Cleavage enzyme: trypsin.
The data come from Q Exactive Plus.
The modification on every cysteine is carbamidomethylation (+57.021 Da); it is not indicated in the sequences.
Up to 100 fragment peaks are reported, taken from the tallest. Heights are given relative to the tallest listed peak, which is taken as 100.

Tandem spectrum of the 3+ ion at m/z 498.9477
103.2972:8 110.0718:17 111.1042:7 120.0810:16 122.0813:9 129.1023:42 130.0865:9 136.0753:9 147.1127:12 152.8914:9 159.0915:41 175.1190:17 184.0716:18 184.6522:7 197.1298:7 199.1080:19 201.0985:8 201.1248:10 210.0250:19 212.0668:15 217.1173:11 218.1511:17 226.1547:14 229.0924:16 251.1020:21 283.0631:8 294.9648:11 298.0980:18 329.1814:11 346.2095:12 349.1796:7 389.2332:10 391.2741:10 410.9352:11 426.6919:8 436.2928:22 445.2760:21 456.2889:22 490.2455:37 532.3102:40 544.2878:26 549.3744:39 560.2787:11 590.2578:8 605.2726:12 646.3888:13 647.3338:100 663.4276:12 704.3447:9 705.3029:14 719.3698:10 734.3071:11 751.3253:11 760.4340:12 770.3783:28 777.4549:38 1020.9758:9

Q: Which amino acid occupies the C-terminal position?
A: The residue is lysine (K).

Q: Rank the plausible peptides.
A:
1. KPPLLNNADSVQAK (confidence 0.99)

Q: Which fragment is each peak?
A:
- 129.1023: y1-H2O
- 130.0865: y1-NH3
- 147.1127: y1
- 201.1248: y2-NH3
- 218.1511: y2
- 226.1547: b2
- 329.1814: y3-NH3
- 346.2095: y3
- 389.2332: b7²⁺
- 436.2928: b4
- 445.2760: y4
- 532.3102: y5
- 549.3744: b5
- 646.3888: b6-NH3
- 647.3338: y6
- 663.4276: b6
- 760.4340: b7-NH3
- 777.4549: b7